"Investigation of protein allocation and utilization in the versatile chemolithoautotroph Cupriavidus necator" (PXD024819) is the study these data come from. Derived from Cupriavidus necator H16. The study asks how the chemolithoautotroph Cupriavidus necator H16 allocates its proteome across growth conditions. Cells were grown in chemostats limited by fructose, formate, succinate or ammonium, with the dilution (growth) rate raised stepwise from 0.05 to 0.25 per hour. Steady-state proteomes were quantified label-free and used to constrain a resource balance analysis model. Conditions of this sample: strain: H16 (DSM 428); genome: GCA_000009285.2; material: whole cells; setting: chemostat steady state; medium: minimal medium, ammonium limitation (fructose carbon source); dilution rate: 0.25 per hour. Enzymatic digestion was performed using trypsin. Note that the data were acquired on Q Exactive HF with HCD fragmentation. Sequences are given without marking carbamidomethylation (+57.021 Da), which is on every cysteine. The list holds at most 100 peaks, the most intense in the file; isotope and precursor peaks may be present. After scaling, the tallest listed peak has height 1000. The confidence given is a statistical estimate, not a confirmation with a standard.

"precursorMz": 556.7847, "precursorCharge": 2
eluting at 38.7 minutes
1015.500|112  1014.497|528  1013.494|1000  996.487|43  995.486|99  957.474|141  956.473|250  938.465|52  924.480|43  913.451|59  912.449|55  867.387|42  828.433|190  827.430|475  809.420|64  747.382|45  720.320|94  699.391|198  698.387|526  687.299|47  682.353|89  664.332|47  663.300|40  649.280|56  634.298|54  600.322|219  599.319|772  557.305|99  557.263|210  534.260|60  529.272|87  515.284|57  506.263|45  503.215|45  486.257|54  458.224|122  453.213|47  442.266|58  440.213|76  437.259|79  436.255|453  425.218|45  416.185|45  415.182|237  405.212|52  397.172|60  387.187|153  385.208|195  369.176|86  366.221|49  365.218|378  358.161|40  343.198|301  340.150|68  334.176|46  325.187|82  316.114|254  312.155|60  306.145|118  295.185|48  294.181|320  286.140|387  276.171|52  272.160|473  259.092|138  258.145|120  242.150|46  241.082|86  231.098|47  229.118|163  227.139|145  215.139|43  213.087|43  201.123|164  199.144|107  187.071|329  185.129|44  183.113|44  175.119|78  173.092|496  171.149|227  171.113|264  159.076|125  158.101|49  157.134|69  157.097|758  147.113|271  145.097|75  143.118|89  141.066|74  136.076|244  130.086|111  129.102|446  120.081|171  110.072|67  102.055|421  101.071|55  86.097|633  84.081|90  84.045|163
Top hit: VGEEVYAAFK (firm)
Molecular formula: C52H77N11O16 | Calculated monoisotopic mass: 1111.5550 Da | Precursor error: -0.1 ppm | Share of listed intensity explained: 68% | Bonds covered: 9 of 9 | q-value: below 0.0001 | Source protein: Lysine--tRNA ligase (lysS, Q0KCG3) | Protein positions: 110-119 | Measured neutral mass: 1111.555 Da
Identified fragments: E-H2O immonium 84.045, K-NH3 immonium 84.081, E immonium 102.055, F immonium 120.081, a2 129.102, y1-NH3 130.086, Y immonium 136.076, y1 147.113, b2 157.097, b2 M+1 158.101, int(GE-CO) 159.076, int(GE) 187.071, int(EV-CO) 201.123, int(EV) 229.118, int(EE-CO) 231.098, int(EE-H2O) 241.082, a3 258.145, int(EE) 259.092, y2-H2O 276.171, b3 286.140, y2 294.181, y2 M+1 295.185, int(YAA) 306.145, int(GEE) 316.114, int(VYA) 334.176, int(EEV-H2O) 340.150, int(EEV) 358.161, y3 365.218, y3 M+1 366.221, a4 387.187, b4-H2O 397.172, y7-H2O++ 405.212, b4 415.182, b4 M+1 416.185, y4 436.255, y4 M+1 437.259, int(YAAF) 453.213, y5 599.319, y5 M+1 600.322, y6 698.387, y6 M+1 699.391, y7-H2O 809.420, y7 827.430, y7 M+1 828.433, y8-H2O 938.465, y8 956.473, y8 M+1 957.474, y9-H2O 995.486, y9-H2O M+1 996.487, y9 1013.494, y9 M+1 1014.497, y9 M+2 1015.500